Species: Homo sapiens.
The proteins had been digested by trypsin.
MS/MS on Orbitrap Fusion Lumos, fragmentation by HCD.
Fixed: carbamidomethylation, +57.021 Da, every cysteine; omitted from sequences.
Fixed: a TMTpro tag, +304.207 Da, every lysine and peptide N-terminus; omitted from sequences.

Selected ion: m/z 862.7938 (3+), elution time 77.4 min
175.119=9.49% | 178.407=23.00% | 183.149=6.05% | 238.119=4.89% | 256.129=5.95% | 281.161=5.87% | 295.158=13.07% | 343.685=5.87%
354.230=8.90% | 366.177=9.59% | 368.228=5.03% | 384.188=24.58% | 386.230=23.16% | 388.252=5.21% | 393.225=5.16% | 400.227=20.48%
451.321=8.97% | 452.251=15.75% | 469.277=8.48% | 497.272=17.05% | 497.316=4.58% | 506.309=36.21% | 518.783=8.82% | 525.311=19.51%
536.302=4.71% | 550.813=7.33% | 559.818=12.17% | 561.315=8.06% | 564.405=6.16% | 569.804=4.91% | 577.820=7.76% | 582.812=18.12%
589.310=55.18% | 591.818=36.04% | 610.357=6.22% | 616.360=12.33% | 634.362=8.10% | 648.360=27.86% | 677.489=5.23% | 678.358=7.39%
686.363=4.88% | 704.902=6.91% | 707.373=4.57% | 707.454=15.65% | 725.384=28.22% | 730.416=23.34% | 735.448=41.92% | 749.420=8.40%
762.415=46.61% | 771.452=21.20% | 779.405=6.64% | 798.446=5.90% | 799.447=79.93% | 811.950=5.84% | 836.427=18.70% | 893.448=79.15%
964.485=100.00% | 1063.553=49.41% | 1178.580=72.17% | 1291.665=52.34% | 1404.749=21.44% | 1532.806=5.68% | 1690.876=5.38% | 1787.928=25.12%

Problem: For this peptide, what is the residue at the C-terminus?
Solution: Arginine (R).

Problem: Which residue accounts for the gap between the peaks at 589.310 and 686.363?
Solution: Delta = 97.053; match: proline (P) (residue mass 97.053).

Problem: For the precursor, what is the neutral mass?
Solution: Take the m/z, subtract 1.00728, multiply what remains by 3, and you get 2585.360 Da.

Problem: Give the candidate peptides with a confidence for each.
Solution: M[Oxidation]HPLPGTQLLDVAGGTGDIAFR [secure]

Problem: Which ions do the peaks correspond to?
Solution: 175.119 [y1] | 393.225 [y3] | 506.309 [y4] | 678.358 [y6] | 779.405 [y7] | 836.427 [y8] | 893.448 [y9] | 964.485 [y10] | 1063.553 [y11] | 1178.580 [y12] | 1291.665 [y13] | 1404.749 [y14] | 1532.806 [y15] | 1690.876 [y17] | 1787.928 [y18] | 452.251 [b1] | 589.310 [b2] | 295.158 [b2++] | 686.363 [b3] | 343.685 [b3++] | 799.447 [b4] | 400.227 [b4++] | 591.818 [b8++] | 648.360 [b9++] | 704.902 [b10++] | 762.415 [b11++] | 811.950 [b12++] | 525.311 [b2-CH4SO] | 735.448 [b4-CH4SO] | 518.783 [b7-H2O++] | 582.812 [b8-H2O++] | 561.315 [a2] | 771.452 [a4] | 238.119 [int PGT-H2O] | 256.129 [int PGT] | 384.188 [int PGTQ] | 497.272 [int PGTQL] | 610.357 [int PGTQLL]

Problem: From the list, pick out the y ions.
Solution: y1, y3, y4, y6, y7, y8, y9, y10, y11, y12, y13, y14, y15, y17 and y18.

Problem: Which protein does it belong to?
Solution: 2-methoxy-6-polyprenyl-1,4-benzoquinol methylase, mitochondrial (COQ5, Q5HYK3), residues 102 to 123.

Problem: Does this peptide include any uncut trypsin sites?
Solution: None.